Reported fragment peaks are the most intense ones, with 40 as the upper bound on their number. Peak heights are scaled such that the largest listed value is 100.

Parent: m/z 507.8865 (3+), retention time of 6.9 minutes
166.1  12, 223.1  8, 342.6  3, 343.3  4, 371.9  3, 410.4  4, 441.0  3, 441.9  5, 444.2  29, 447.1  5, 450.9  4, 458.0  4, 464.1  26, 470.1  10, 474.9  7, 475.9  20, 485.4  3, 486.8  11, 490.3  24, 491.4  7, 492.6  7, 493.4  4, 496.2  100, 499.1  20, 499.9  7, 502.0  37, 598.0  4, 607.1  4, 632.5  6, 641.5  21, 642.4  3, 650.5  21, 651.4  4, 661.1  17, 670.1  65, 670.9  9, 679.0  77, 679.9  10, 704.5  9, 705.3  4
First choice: GGSGSRGGSGGSHGGGSGF - almost certain
PTMs: none; Calculated monoisotopic mass: 1520.6352 Da; Mass error: +1.6 ppm; Bond coverage: 6 of 18; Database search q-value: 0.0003; Source protein: Keratin, type I cytoskeletal 9 (KRT9, P35527); Peptide ends: one end was not made by the enzyme
Assigned peaks: 166.1 y1; 223.1 y2; 410.4 y10++; 470.1 y17+++; 632.5 y15++; 641.5 b17-H2O++; 650.5 b17++; 661.1 y16++; 670.1 b18-H2O++; 679.0 b18++; 704.5 y17++

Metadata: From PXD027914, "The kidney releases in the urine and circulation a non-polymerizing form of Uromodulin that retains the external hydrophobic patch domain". The analysed material came from Homo sapiens. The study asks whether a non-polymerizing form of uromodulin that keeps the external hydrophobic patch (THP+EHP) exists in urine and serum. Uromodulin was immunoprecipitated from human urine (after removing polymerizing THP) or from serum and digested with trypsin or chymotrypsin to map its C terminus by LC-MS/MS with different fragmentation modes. Sample conditions: method: Orbitrap Fusion Lumos, chymotrypsin digest, CID. enzyme=chymotrypsin. Fragmentation = CID. The fragment scans are low resolution (about ±0.5 m/z).